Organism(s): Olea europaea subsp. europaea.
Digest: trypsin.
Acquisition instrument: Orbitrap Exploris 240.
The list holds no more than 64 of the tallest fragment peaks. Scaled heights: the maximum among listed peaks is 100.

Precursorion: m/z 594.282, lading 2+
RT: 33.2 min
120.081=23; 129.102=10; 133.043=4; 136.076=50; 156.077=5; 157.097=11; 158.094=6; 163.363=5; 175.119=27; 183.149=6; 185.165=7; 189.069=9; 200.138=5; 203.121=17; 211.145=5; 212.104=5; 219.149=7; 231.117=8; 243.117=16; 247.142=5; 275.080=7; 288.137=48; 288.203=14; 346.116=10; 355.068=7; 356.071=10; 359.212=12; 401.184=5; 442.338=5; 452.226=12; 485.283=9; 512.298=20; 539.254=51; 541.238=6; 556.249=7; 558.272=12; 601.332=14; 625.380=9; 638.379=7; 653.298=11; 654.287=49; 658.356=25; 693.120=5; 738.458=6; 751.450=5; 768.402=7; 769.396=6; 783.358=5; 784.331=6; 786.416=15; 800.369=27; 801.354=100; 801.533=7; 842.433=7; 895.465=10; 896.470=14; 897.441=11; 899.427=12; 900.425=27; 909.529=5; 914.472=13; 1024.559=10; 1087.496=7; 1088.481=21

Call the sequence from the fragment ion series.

The uncharged mass of the precursor at m/z 594.282 (2+) is 1186.549 Da.

y ladder, starting at 19.018 for water plus a proton, read from the C-terminus:
y1 175.119: +156.101 = R
y(n) 452.226: +277.107 = a gap, perhaps N + Y
y(n) 539.254: +87.028 = S
y(n) 654.287: +115.033 = maybe D
y(n) 801.354: +147.067 = F
y(n) 900.425: +99.071 = V
y(n) 1088.481: +188.056 = a gap, perhaps G + M
What remains between the final y ion and the whole peptide (MH+)? 99.08 = V

b ladder from the N-terminus, baseline proton = 1.007:
b(n) 157.097: +156.090 = a gap, perhaps R, or G + V
b(n) 288.137: +131.040 = M

Between the cleavages of b 157.097 and y 1088.481, by the precursor mass: 57.01 = G

What the steps support is VGMVF{115.033}S{277.107}R; they leave the rest open.

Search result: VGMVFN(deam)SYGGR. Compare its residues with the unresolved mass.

115.033 Da is N(deam), whose residues add up to 115.027.
277.107 Da is YGG, whose residues add up to 277.106.
Calculated mass 1186.544 Da; observed 1186.549 Da.

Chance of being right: 0.98
Peak annotations: y1+ (175.119), y4+ (452.226), y5+ (539.254), y6+ (654.287), y7+ (801.354), y7++ (401.184), y8+ (900.425), y10+ (1088.481), b2+ (157.097), b3+ (288.137), y1-NH3+ (158.094), y7-NH3+ (784.331), a2+ (129.102), int. GM (189.069), int. MV-CO (203.121), int. VF-CO (219.149), int. MV (231.117), int. VF (247.142), imm(F) (120.081), imm(Y) (136.076)